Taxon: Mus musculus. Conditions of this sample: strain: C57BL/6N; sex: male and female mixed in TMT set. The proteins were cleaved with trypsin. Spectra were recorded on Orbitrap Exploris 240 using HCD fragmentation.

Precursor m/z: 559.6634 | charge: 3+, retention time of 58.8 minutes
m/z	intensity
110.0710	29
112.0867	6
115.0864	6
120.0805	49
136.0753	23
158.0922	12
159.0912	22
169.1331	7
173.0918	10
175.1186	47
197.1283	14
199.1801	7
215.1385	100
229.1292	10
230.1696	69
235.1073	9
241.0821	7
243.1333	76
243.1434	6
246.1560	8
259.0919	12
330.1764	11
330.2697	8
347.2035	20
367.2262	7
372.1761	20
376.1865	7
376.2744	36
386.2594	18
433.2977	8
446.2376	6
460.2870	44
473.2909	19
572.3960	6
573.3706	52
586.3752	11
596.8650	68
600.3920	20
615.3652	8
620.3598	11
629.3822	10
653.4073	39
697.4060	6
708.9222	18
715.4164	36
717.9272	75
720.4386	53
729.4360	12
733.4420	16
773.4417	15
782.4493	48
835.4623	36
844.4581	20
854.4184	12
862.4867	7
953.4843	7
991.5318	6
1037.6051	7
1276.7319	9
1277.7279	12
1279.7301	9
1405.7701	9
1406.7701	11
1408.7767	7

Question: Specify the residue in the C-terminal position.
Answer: Arginine, R.

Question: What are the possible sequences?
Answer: IEEIK[TMT6plex]DFLLTAR [0.99]

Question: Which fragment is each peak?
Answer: 175.1186 y1, 246.1560 y2, 347.2035 y3, 460.2870 y4, 573.3706 y5, 720.4386 y6, 835.4623 y7, 596.8650 y8^2, 653.4073 y9^2, 717.9272 y10^2, 782.4493 y11^2, 243.1333 b2, 372.1761 b3, 158.0922 y1-17, 229.1292 y2-17, 330.1764 y3-17, 708.9222 y10-18^2, 773.4417 y11-18^2, 215.1385 a2, 173.0918 internal-TA, 241.0821 internal-EE-18, 259.0919 internal-EE, 376.1865 internal-DFL, 473.2909 internal-K[TMT6plex]D, 586.3752 internal-IK[TMT6plex]D, 600.3920 internal-EIK[TMT6plex], 620.3598 internal-K[TMT6plex]DF, 715.4164 internal-EIK[TMT6plex]D, 729.4360 internal-EEIK[TMT6plex], 733.4420 internal-IK[TMT6plex]DF, 112.0867 imm R-17, 120.0805 imm F, 230.1696 tag ion

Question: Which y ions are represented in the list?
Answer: y1, y2, y3, y4, y5, y6, y7, y8, y9, y10 and y11.

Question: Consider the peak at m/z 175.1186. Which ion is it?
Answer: m/z 175.1186 represents y1, namely the last residue (R), charge 1+.